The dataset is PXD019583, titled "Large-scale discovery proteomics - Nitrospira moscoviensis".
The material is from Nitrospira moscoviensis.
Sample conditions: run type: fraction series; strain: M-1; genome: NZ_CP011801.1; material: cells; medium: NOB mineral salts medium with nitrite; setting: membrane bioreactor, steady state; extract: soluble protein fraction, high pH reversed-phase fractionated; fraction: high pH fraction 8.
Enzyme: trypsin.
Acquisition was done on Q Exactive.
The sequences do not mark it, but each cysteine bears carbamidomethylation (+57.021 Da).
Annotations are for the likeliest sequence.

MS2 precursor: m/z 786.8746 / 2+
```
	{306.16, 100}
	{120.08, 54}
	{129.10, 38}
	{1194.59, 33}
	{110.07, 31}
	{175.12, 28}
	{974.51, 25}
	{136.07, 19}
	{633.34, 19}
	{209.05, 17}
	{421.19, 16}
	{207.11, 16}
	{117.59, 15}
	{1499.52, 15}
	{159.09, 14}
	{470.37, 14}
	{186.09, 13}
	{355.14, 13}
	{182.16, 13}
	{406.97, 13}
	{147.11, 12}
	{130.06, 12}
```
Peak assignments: 175.12: y1 +R, 306.16: y2 +M, 421.19: y3 +D, 633.34: y5 +IV, 974.51: y8 +NNL, 1194.59: y10 +GY, 120.08: imm. F, 136.07: imm. Y
Candidate peptides:
* GSSFGYNNLIVDMR: fairly confident, 90%
Mods: none; Molecular formula: C68H105N19O22S; Theoretical neutral mass: 1571.7402 Da; Share of listed intensity explained: 56%; Bonds covered: 6 of 13; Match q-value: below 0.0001; From protein: 2-dehydro-3-deoxyphosphooctonate aldolase (kdsA, A0A0K2GGE4); Location: 168-181; Order taken from the database: G1-F4, G5-Y6, N7-L9, I10-V11